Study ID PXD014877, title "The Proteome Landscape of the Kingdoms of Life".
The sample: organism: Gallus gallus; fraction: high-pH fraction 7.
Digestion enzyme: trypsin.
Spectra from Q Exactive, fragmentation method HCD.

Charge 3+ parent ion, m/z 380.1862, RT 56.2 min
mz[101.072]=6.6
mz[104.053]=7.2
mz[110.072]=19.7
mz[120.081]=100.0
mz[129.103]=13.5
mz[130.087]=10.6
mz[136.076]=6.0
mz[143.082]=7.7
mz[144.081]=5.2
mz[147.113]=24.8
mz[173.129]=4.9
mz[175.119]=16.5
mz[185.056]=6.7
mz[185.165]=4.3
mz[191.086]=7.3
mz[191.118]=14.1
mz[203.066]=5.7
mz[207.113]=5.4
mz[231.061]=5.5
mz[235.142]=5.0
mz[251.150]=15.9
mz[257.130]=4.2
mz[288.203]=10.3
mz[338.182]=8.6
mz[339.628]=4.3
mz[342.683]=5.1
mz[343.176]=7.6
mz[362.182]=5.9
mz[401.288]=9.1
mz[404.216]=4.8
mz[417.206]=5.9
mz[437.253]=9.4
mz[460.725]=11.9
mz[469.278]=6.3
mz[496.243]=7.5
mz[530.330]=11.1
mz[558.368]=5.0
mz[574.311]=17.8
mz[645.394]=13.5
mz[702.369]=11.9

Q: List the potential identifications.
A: FASMQHVYR
Posterior probability: 0.99
Other possibilities: none

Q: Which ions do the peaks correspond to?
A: 120.08 F immonium, 110.07 H immonium, 574.31 y4, 175.12 y1, 191.12 a2, 460.73 y7 2+, 702.37 y5, 437.25 y3, 338.18 y2, 343.18 y5-NH3 2+, 496.24 y8 2+, 104.05 M immonium, 101.07 Q immonium, 136.08 Y immonium, 417.21 y6 2+

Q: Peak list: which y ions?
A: y1, y2, y3, y4, y5, y6, y7 and y8.

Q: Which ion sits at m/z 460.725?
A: m/z 460.725 is assigned as y7 2+, that is, the last 7 residues (SMQHVYR), charge 2+.